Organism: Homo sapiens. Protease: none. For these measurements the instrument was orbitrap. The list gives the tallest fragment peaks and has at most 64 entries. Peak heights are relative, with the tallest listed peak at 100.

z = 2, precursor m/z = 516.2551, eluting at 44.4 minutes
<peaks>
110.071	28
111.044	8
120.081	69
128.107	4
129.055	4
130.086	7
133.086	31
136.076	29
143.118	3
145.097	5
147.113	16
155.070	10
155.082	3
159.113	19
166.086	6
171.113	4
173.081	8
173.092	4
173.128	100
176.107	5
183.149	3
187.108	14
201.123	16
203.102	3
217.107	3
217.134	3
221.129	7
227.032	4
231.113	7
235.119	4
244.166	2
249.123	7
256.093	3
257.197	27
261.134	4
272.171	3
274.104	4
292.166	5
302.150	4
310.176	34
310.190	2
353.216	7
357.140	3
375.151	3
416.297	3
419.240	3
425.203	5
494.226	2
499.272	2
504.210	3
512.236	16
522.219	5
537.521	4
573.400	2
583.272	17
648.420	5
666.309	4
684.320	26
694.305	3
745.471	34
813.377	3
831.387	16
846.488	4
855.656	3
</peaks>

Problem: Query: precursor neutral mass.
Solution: The m/z less the proton mass (1.00728), all multiplied by 2, is 1030.496 Da.

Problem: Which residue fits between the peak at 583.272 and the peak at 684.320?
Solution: The difference is 101.048, which corresponds to threonine (T), residue mass 101.048.

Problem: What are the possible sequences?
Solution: SLFTASDYK
Est. probability: 0.99

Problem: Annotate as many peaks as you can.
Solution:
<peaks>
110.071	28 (none)
111.044	8 (none)
120.081	69 (imm(F))
128.107	4 (none)
129.055	4 (none)
130.086	7 (y1-NH3)
133.086	31 (none)
136.076	29 (imm(Y))
143.118	3 (none)
145.097	5 (TA-CO internal)
147.113	16 (y1)
155.070	10 (none)
155.082	3 (TA-H2O internal)
159.113	19 (none)
166.086	6 (none)
171.113	4 (none)
173.081	8 (none)
173.092	4 (TA internal)
173.128	100 (a2)
176.107	5 (none)
183.149	3 (none)
187.108	14 (none)
201.123	16 (b2)
203.102	3 (none)
217.107	3 (none)
217.134	3 (none)
221.129	7 (FT-CO internal)
227.032	4 (none)
231.113	7 (FT-H2O internal)
235.119	4 (none)
244.166	2 (none)
249.123	7 (FT internal)
256.093	3 (ASD-H2O internal)
257.197	27 (none)
261.134	4 (none)
272.171	3 (none)
274.104	4 (ASD internal)
292.166	5 (y2-H2O)
302.150	4 (none)
310.176	34 (y2)
310.190	2 (none)
353.216	7 (none)
357.140	3 (none)
375.151	3 (TASD internal)
416.297	3 (none)
419.240	3 (none)
425.203	5 (y3)
494.226	2 (y4-H2O)
499.272	2 (none)
504.210	3 (none)
512.236	16 (y4)
522.219	5 (none)
537.521	4 (none)
573.400	2 (none)
583.272	17 (y5)
648.420	5 (none)
666.309	4 (y6-H2O)
684.320	26 (y6)
694.305	3 (none)
745.471	34 (none)
813.377	3 (y7-H2O)
831.387	16 (y7)
846.488	4 (none)
855.656	3 (none)
</peaks>

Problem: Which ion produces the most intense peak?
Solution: The ion a2 gives the peak at m/z 173.128; it corresponds to the first 2 residues (SL), charge 1+, minus CO.

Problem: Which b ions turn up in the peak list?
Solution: b2.

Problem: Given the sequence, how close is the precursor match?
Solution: The m/z should be 516.2558 in theory, so the error is -1.4 ppm.